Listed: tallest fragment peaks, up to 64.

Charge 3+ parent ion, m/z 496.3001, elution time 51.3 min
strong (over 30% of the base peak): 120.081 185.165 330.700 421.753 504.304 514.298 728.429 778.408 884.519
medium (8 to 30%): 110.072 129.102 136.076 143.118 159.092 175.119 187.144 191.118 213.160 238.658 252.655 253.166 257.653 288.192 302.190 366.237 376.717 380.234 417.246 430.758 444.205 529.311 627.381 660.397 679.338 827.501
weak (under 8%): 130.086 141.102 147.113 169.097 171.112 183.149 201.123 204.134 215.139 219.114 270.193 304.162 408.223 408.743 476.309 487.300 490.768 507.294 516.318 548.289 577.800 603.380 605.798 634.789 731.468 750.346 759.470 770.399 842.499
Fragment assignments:
* 175.119 = y1 +R
* 304.162 = y2 +E
* 417.246 = y3 +L
* 514.298 = y4 +P
* 257.653 = y4(2+)
* 627.381 = y5 +L
* 728.429 = y6 +T
* 827.501 = y7 +V
* 884.519 = y8 +G
* 270.193 = b2 +LR
* 504.304 = b4 +PH
* 252.655 = b4(2+)
* 302.190 = b5(2+) +V
* 660.397 = b6 +G
* 330.700 = b6(2+)
* 380.234 = b7(2+) +V
* 430.758 = b8(2+) +T
* 487.300 = b9(2+) +L
* 253.166 = b2-NH3
* 842.499 = b8-H2O
* 421.753 = b8-H2O(2+)
* 476.309 = a4
* 187.144 = internal TL-CO
* 201.123 = internal VT
* 215.139 = internal TL
* 110.072 = imm(H)
Likeliest peptide: LRPHVGVTLPLER (confidence 99%)
Formula: C67H115N21O17 | Theoretical neutral mass: 1485.8780 Da | Error: +0.3 ppm | Intensity explained: 53% | Cleavages seen: 10 of 12 | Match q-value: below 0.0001 | Protein: Alcohol dehydrogenase, zinc-binding domain protein (Pden_1389, A1B1U6) | Species: Paracoccus denitrificans | Observed mass: 1485.878 Da | Residues the ladder does not order: L1-R2, P3-H4

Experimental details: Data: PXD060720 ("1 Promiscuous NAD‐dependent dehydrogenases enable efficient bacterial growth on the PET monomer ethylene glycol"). Source organism: Paracoccus denitrificans SD1. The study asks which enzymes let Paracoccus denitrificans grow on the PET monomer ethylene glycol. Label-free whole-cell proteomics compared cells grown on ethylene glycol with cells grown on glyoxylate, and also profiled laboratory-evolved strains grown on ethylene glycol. Sample conditions: material: cells. The peptides come from proteins digested with trypsin. How were the spectra acquired? On Orbitrap Exploris 480, using HCD.